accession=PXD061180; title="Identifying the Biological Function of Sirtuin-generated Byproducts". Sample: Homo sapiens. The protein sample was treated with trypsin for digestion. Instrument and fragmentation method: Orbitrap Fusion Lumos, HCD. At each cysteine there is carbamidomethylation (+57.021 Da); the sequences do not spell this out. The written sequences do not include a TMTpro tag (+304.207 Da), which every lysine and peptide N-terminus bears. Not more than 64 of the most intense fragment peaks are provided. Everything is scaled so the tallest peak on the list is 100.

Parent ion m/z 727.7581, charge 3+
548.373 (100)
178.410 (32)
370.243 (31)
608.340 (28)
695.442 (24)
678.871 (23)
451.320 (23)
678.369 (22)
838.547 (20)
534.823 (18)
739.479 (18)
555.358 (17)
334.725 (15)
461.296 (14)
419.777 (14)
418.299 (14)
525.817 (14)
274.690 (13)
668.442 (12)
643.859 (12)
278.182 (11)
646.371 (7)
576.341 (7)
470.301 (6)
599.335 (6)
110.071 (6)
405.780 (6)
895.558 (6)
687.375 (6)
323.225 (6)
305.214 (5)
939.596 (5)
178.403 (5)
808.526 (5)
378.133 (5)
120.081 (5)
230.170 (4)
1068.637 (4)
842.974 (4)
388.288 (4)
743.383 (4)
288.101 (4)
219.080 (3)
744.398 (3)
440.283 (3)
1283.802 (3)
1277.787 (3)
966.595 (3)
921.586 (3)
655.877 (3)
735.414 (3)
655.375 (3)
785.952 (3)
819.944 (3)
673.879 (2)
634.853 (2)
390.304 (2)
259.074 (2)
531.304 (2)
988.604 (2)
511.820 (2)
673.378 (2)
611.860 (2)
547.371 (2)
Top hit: IHLAVTEM[Oxidation]ASLFPK
Probability: 99%
PTMs: oxidation on M8
Error: +0.0 ppm
Intensity explained: 80%
Source protein: ARF GTPase-activating protein GIT1 (GIT1, Q9Y2X7)
Protein's organism: Homo sapiens
Observed mass: 2180.252 Da
Peak assignments: y1 +K (451.320); y2 +P (548.373); y2++ (274.690); y3 +F (695.442); y4 +L (808.526); y5 +S (895.558); y6 +A (966.595); b1 +I (418.299); b2 +H (555.358); b2++ (278.182); b3 +L (668.442); b3++ (334.725); b4 +A (739.479); b4++ (370.243); b5 +V (838.547); b5++ (419.777); b6 +T (939.596); b6++ (470.301); b7 +E (1068.637); b7++ (534.823); b8++ +M[Oxidation] (608.340); b9++ +A (643.859); b10++ +S (687.375); b6-H2O (921.586); b6-H2O++ (461.296); b7-H2O++ (525.817); b8-H2O++ (599.335); b9-H2O++ (634.853); b10-H2O++ (678.369); a1 (390.304); int(M[Oxidation]A) (219.080); int(TEM[Oxidation]) (378.133); imm H (110.071); imm F (120.081); tag ion (305.214); b10-H2O++ isotope (678.871)